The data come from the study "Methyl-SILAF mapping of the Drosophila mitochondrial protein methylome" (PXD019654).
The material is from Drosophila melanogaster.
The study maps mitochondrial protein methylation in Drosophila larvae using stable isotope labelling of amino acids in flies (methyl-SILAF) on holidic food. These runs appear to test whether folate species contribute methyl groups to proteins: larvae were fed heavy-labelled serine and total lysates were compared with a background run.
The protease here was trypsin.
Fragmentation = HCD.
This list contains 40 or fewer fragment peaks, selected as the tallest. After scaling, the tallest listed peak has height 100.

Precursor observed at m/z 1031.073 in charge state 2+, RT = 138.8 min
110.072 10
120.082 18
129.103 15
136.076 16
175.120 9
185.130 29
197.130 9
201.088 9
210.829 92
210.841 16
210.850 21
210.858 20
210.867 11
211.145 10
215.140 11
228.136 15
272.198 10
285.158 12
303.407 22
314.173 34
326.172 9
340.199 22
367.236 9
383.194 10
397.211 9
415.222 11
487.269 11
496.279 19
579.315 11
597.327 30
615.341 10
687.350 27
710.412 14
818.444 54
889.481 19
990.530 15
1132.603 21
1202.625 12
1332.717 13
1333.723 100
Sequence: IAELTSLPFVTAPNKFEAL [0.85]; or IAETLSLPFVTAPNKFEAL [0.05]
Two adjacent residues could be the other way round.
Modified residues: none
Formula: C97H153N21O28
Explained intensity: 48%
Protein's organism: Drosophila melanogaster
Observed mass: 2060.131 Da
Specificity: one end was not made by the enzyme
Fragment matches (first sequence): y7+ 818.444, y8+ 889.481, y9+ 990.530, y12+ 1333.723, b2+ 185.130, b3+ 314.173, b6+ 615.341, b6-H2O+ 597.327, b7-H2O+ 710.412, internal PNK 340.199, internal AELT 415.222, internal PNKF 487.269, internal PNKFEA 687.350, imm(F) 120.082